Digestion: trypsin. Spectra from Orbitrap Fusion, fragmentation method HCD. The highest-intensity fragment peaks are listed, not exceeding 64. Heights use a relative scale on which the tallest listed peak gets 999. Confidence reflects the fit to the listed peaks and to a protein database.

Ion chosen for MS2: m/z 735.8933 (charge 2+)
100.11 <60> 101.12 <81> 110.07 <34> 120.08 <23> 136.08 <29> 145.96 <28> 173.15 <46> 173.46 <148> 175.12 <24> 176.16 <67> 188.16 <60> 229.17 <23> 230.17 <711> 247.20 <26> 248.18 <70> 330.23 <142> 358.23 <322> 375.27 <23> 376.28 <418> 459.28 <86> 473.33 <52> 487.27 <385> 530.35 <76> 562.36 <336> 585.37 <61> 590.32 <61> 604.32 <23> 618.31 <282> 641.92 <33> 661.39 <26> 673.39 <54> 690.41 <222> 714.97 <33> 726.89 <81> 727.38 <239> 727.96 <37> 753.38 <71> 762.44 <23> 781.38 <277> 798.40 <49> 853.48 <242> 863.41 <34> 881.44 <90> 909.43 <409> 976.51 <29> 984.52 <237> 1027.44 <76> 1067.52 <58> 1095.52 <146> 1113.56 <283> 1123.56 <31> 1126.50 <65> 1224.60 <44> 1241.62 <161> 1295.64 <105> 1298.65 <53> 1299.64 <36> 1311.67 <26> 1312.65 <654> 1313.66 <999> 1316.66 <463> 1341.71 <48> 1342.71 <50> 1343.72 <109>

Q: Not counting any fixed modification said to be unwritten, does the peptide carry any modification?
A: Yes, the peptide has a TMT 6/10/11-plex tag on the N-terminus and a TMT 6/10/11-plex tag on K7.

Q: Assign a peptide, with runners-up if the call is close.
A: {"[TMT6plex]-QEMYQWK[TMT6plex]": 0.99}

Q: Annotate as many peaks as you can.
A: 136.08 is imm. Y, 230.17 is tag ion, 330.23 is a1, 358.23 is b1, 376.28 is y1, 459.28 is a2, 487.27 is b2, 562.36 is y2, 590.32 is a3, 618.31 is b3, 673.39 is y3-17, 690.41 is y3, 726.89 is p-18^2, 727.38 is p-17^2, 753.38 is a4, 781.38 is b4, 853.48 is y4, 881.44 is a5, 909.43 is b5, 984.52 is y5, 1067.52 is a6, 1095.52 is b6, 1113.56 is y6

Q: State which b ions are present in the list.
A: b1, b2, b3, b4, b5 and b6.

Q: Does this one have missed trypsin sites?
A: No.